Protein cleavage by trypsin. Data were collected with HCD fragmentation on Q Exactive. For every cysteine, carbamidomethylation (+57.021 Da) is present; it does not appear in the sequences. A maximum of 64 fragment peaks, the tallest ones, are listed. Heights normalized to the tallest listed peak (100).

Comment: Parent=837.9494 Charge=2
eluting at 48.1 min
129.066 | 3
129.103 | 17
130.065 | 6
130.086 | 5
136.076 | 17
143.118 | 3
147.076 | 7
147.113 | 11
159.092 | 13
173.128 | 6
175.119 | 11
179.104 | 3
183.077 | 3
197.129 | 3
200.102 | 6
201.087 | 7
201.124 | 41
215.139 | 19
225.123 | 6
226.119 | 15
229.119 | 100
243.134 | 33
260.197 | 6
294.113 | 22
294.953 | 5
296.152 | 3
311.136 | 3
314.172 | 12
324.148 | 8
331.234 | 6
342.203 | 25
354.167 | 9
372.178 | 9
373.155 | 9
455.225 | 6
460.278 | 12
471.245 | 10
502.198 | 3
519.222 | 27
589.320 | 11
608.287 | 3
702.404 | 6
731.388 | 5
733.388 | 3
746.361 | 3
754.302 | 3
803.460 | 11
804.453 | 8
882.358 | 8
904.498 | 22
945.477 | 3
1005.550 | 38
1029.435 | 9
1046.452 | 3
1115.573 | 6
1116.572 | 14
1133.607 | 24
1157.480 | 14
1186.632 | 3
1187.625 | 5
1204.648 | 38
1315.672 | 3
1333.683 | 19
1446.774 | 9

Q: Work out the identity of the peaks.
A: 147.113 (y1), 260.197 (y2), 331.234 (y3), 460.278 (y4), 589.320 (y5), 702.404 (y6), 803.460 (y7), 904.498 (y8), 1005.550 (y9), 1133.607 (y10), 1204.648 (y11), 1333.683 (y12), 1446.774 (y13), 229.119 (b2), 342.203 (b3), 471.245 (b4), 129.103 (y1-H2O), 130.086 (y1-NH3), 1116.572 (y10-NH3), 1186.632 (y11-H2O), 1187.625 (y11-NH3), 1315.672 (y12-H2O), 201.124 (a2), 197.129 (int TL-H2O), 200.102 (int AQ), 201.087 (int Q(deam)A), 215.139 (int TL), 225.123 (int EL-H2O), 243.134 (int EL), 314.172 (int LQ(deam)A), 354.167 (int ELQ(deam)-H2O), 372.178 (int ELQ(deam))

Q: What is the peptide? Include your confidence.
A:
1. VELQ(deam)AQTTTLEQ(deam)AIK (very high, 99%)

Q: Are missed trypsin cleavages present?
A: None.

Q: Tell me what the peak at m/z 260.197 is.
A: What appears at m/z 260.197 is y2, namely the last 2 residues (IK), charge 1+.

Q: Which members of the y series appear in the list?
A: y1, y2, y3, y4, y5, y6, y7, y8, y9, y10, y11, y12 and y13.